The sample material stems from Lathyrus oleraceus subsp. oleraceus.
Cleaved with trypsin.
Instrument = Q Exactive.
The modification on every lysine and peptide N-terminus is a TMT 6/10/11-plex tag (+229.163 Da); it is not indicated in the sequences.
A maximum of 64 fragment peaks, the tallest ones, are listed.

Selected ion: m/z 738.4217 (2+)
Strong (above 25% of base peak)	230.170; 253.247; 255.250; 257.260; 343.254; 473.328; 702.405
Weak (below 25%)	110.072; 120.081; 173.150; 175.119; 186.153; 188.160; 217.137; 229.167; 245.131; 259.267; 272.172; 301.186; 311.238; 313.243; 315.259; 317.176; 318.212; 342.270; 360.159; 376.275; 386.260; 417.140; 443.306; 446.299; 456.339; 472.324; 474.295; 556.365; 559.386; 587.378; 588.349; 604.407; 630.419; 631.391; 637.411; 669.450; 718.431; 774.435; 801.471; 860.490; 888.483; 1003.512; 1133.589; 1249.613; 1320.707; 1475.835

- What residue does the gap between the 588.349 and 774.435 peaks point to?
  A difference of 186.086 is observed; it matches tryptophan (W), residue mass 186.079.

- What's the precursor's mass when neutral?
  The m/z less the proton mass (1.00728), all multiplied by 2, is 1474.829 Da.

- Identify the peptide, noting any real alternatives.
  IMLDWDPK
Conf.: 99%
Alternatives: none in contention

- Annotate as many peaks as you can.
    217.137 int(ML-CO)
  230.170 cleaved tag
  245.131 int(ML)
  315.259 a1
  343.254 b1
  360.159 int(MLD)
  376.275 y1
  417.140 int(DWD)
  446.299 a2
  473.328 y2
  474.295 b2
  559.386 a3
  587.378 b3
  588.349 y3
  702.405 b4
  774.435 y4
  860.490 a5
  888.483 b5
  1003.512 b6
  1133.589 y7
  1475.835 p

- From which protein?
  40S ribosomal protein S3-3 (KIW84_063434, A0A9D4WB80, Pisum sativum), residues 188 to 195 (shared; other genes: 3).

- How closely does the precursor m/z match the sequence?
  The deviation from the calculated m/z of 738.4203 is +1.9 ppm.

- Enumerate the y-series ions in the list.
  y1, y2, y3, y4 and y7.